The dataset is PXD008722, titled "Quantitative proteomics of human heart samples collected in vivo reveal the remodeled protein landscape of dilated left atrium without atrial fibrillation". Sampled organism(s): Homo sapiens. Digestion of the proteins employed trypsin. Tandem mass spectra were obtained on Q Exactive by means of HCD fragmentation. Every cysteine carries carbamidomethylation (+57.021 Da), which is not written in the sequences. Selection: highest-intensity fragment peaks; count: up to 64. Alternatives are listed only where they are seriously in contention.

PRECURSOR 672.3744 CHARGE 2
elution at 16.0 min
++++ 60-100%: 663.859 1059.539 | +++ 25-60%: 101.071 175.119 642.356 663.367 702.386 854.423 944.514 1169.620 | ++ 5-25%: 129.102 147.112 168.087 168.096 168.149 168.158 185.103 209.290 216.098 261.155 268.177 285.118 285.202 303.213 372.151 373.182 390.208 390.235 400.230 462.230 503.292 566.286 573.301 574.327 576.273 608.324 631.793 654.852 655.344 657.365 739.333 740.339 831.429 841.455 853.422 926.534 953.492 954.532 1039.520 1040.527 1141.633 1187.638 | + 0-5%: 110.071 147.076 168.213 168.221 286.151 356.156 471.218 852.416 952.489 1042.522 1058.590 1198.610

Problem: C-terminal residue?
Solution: That is arginine (R).

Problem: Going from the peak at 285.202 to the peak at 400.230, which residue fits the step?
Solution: Spacing 115.028 -> aspartate (D), residue mass 115.027.

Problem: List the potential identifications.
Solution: KRDLEQAISQR
Confidence in the match: firm

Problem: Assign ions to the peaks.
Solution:
101.07  immonium Q
175.12  y1
216.10  internal SQ
268.18  b2-NH3
285.20  b2
286.15  y2-NH3
373.18  y3-NH3
390.21  y3
400.23  b3
503.29  y4
574.33  y5
608.32  y10^2
642.36  b5
663.37  precursor-H2O^2
663.86  precursor-NH3^2
702.39  y6
831.43  y7
841.46  b7
926.53  a8
944.51  y8
954.53  b8
1042.52  y9-NH3
1059.54  y9
1141.63  a10
1169.62  b10
1198.61  y10-NH3

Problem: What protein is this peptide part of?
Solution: Transcription factor p65 (RELA, Q04206), residues 123 to 133.

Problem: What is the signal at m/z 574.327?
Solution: The m/z 574.327 peak is y5, meaning the last 5 residues (AISQR), charge 1+.

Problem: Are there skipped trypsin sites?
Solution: Missed cleavages: 2; C-terminal to K1 and R2.